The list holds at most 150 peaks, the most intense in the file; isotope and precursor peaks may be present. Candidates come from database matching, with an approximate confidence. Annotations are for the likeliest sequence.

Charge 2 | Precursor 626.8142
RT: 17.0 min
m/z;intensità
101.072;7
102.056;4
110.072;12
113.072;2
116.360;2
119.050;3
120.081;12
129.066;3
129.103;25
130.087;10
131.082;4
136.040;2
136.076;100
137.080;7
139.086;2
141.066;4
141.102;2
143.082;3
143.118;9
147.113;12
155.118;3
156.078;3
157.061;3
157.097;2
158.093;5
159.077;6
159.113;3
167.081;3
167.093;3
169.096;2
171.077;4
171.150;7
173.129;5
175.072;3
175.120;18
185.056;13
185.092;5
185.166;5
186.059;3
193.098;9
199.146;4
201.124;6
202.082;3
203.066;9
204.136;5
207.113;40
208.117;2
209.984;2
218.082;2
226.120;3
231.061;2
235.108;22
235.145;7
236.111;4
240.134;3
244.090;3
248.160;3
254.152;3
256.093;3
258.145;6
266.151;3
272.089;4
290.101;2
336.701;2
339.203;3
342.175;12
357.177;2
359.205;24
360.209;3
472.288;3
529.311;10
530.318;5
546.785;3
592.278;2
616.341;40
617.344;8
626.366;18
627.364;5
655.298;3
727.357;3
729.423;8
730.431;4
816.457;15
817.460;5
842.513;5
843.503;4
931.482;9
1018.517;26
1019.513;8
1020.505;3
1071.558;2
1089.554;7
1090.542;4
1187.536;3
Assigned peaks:
Imm-Y 136.076
a2 207.113
y6 616.341
y10 1018.517
y3 359.205
b2 235.108
y1 175.120
y8 816.457
int(SD-18) 185.056
y3-17 342.175
y5 529.311
int(SD) 203.066
y9 931.482
y7 729.423
y6 isotope 617.344
y10 isotope 1019.513
Imm-Y isotope 137.080
y11 1089.554
int(SI) 201.124
int(ISG) 258.145
int(AS) 159.077
int(PS) 185.092
int(SI-28) 173.129
y8 isotope 817.460
y1-17 158.093
y5 isotope 530.318
y7 isotope 730.431
b2 isotope 236.111
int(SDS-18) 272.089
int(AS-28) 131.082
int(AS-18) 141.066
int(PS-18) 167.081
y3 isotope 360.209
int(SD-18) isotope 186.059
y4 472.288
int(ISG-18) 240.134
int(SD-28) 175.072
int(PS-28) 157.097
int(SDS) 290.101
a2 isotope 208.117
Interpretation: YASDSISGIPSR, 99%
Modified residues: none
Formula: C53H85N15O20
Backbone bonds with an ion: 10 of 11
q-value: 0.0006
Residues the ladder does not order: P10-S11

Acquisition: Peptides were generated by digestion with trypsin. The measurements used Q Exactive HF as the mass spectrometer and HCD for fragmentation.